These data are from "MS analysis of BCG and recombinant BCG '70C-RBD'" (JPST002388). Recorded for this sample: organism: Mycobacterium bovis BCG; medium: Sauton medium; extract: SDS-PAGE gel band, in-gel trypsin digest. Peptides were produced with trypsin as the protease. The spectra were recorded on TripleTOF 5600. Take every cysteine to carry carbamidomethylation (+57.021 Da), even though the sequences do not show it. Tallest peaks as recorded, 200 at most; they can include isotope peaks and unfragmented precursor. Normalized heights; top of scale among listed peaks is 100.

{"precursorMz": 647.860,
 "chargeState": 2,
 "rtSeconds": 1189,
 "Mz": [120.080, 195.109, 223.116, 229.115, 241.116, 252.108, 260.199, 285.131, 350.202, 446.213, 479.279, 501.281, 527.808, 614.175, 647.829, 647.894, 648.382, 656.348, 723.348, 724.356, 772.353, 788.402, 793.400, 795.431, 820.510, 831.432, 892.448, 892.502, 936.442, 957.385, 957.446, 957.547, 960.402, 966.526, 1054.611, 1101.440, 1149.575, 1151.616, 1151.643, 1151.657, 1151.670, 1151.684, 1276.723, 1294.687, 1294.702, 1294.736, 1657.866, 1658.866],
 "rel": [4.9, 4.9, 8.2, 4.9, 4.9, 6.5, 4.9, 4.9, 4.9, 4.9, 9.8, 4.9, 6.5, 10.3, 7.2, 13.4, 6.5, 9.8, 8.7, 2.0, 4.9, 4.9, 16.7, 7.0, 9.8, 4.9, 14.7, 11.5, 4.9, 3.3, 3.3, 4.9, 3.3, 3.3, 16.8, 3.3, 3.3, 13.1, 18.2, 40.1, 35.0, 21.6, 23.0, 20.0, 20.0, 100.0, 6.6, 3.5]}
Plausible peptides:
* (+42.01)-TPPHNYLAVIK	secure, 99%
Modifications: acetylation on the N-terminus
Chemical formula: C61H95N15O16
Share of listed intensity explained: 17%
Cleavages seen: 5 of 10
Residues whose order the peaks leave open: H4-A8, I10-K11
Fragment ions: 260.199: y2 +IK, 957.547: y8, 479.279: y8²⁺, 1054.611: y9 +P, 527.808: y9²⁺, 1151.657: y10 +P, 241.116: b2 +(+42.01)-TP, 936.442: b8